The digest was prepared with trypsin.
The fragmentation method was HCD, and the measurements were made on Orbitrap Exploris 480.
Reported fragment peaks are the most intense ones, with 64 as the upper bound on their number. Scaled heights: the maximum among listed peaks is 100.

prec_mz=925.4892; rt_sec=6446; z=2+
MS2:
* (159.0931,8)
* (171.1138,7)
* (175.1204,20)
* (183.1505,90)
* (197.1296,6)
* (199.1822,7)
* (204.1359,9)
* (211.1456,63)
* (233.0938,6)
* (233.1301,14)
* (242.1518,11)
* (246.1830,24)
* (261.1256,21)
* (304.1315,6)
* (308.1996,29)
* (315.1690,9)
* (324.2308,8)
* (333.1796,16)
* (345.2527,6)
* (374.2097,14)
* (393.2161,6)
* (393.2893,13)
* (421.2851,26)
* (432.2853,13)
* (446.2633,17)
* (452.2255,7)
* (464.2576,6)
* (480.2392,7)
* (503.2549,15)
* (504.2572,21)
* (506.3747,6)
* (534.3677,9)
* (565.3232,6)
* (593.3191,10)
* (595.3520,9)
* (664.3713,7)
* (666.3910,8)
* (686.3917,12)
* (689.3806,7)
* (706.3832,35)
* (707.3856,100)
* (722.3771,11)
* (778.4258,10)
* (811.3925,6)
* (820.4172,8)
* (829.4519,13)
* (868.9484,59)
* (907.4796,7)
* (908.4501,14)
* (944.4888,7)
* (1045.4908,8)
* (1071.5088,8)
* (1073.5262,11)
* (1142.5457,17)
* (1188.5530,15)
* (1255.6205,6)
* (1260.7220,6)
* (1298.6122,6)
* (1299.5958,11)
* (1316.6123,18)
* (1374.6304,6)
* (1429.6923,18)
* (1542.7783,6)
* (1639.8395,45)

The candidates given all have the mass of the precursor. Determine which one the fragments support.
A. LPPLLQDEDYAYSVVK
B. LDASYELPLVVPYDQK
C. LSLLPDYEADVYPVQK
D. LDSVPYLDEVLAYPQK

A
The b and y ion matches total 20 for A, 1 for B, 1 for C and 1 for D.

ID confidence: 0.99
Peak assignments: 183.15 is a2 | 211.15 is b2 | 242.15 is int. LQ | 246.18 is y2 | 308.20 is b3 | 324.23 is int. PLL | 345.25 is y3 | 393.29 is a4 | 421.29 is b4 | 432.29 is y4 | 506.37 is a5 | 534.37 is b5 | 595.35 is y5 | 664.37 is int. PPLLQD | 666.39 is y6 | 820.42 is y14(2+) | 829.45 is y7 | 868.95 is y15(2+) | 944.49 is y8 | 1073.53 is y9 | 1188.55 is y10 | 1255.62 is b11 | 1298.61 is y11-H2O | 1299.60 is y11-NH3 | 1316.61 is y11 | 1429.69 is y12 | 1542.78 is y13 | 1639.84 is y14